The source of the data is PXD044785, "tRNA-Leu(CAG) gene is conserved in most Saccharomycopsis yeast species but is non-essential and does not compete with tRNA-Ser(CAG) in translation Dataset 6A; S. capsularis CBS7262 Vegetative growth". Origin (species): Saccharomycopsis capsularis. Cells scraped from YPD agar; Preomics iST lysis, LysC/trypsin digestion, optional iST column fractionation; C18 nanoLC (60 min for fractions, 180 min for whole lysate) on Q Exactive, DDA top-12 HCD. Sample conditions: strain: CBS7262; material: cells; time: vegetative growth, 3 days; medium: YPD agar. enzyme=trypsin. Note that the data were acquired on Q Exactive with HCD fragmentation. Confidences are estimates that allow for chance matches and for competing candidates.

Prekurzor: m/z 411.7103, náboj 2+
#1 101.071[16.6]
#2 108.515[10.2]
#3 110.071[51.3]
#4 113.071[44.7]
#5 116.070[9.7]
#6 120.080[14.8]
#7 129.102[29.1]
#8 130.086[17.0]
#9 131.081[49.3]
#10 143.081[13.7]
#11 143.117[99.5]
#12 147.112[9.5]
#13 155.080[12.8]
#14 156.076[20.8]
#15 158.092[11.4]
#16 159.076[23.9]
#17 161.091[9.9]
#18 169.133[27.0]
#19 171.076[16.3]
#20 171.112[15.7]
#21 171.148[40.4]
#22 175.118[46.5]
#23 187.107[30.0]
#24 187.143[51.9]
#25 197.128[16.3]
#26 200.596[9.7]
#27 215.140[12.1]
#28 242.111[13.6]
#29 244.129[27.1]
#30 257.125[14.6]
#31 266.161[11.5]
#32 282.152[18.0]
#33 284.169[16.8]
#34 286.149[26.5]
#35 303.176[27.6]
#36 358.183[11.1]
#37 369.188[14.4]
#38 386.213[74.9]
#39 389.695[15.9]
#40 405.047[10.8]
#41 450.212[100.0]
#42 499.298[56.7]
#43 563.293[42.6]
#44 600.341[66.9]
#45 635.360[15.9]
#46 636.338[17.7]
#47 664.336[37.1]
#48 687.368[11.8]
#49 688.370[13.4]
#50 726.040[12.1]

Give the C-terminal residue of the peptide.
R = arginine.

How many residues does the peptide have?
Peptide length = 7 residues.

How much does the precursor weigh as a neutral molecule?
The value is 821.406 Da, the product of (m/z − 1.00728) and 2.

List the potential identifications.
ASTIM(ox)QR
Estimated probability: 0.98

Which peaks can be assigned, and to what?
175.118 [y1], 303.176 [y2], 450.212 [y3], 563.293 [y4], 282.152 [y4²⁺], 664.336 [y5], 159.076 [b2], 158.092 [y1-NH3], 286.149 [y2-NH3], 386.213 [y3-CH4SO], 499.298 [y4-CH4SO], 600.341 [y5-CH4SO], 242.111 [b3-H2O], 131.081 [a2], 101.071 [Q immonium]

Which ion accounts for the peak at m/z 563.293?
The m/z 563.293 peak is y4, meaning the last 4 residues (IMQR), charge 1+.

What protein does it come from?
Thioredoxin reductase (DASC09_046930, A0AAV5QR18, Saccharomycopsis crataegensis), residues 191 to 197.